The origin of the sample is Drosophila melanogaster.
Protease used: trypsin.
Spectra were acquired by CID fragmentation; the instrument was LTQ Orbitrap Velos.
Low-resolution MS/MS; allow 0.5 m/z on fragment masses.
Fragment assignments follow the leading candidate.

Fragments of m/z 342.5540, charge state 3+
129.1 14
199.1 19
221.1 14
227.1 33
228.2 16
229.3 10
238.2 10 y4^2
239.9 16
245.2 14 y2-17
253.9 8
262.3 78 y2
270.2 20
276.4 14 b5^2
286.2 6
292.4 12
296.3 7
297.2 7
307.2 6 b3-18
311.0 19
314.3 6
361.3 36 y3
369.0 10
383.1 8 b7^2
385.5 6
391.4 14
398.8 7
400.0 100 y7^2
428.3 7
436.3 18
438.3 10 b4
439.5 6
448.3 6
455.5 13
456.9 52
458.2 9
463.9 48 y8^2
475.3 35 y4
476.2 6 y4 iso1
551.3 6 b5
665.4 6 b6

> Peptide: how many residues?
9 residues long.

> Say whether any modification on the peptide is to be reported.
No, nothing to report.

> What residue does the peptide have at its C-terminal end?
That is arginine (R).

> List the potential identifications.
- VKPLLNVSR (confidence 99%)

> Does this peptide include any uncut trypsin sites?
Zero missed sites.

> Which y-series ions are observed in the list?
y2, y3, y4, y7 and y8.